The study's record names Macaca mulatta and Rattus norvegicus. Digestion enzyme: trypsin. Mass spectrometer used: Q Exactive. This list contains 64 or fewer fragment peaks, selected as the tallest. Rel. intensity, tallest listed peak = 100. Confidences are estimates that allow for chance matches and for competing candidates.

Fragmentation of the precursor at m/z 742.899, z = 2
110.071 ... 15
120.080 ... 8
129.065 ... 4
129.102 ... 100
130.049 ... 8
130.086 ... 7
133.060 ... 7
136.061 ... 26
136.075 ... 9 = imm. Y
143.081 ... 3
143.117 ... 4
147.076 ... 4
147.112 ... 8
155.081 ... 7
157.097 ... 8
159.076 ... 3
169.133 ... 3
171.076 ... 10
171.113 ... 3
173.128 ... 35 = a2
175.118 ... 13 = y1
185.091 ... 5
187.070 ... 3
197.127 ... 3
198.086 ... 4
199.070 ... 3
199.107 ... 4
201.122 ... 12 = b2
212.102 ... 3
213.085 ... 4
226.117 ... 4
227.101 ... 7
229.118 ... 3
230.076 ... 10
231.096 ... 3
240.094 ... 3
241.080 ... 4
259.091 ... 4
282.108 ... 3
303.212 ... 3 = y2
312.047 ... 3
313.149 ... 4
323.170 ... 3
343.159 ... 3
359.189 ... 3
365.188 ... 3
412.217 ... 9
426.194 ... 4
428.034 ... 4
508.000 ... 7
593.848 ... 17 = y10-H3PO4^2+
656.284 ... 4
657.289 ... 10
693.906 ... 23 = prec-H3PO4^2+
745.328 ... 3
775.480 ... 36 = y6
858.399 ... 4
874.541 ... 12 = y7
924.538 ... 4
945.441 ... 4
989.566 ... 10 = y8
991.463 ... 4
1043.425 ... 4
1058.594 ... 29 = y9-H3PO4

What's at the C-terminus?
Arginine, symbol R.

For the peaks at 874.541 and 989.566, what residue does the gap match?
A gap of 115.025 fits aspartate (D), residue mass 115.027.

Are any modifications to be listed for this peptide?
Yes, the peptide is modified: phosphorylation on S4.

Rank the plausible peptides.
SIKS(ph)DVPVYLKR (prob. 99%)

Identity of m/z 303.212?
The annotation at m/z 303.212 is y2, which stands for the last 2 residues (KR), charge 1+.

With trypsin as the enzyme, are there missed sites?
Cleavage did not occur after K3 and K11; the total is 2.

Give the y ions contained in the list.
y1, y2, y6, y7 and y8.